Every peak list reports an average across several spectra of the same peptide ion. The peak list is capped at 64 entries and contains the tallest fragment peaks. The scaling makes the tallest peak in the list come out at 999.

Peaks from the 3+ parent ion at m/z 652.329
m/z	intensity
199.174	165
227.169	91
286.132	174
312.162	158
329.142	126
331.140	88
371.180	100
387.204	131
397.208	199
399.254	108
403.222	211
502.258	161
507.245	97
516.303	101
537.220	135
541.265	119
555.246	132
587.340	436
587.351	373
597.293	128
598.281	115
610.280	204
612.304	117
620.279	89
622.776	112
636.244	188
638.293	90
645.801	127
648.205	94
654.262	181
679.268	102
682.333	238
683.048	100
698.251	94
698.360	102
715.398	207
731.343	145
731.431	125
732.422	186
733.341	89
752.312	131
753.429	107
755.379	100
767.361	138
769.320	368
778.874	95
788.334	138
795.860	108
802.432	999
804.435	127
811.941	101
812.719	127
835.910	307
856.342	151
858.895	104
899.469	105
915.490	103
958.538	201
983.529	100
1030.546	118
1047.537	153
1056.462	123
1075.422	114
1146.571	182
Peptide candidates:
1. ADVPVAEQDEVSQALLDR | 90%
PTMs: none; Molecular formula: C82H135N23O32; Share of listed intensity explained: 29%; Bond coverage: 8 of 17
Peak annotations: {"y3": 403.222, "y4": 516.303, "y5": 587.351, "y6": 715.398, "y7": 802.432, "y9": 1030.546, "b3": 286.132, "b7": 682.333, "y6-NH3": 698.360, "y9-NH3^2+": 507.245, "int(AEQ)": 329.142, "int(PVAE)": 397.208}

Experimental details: The sample analysed here came from Zea mays. Fragmentation type: CID.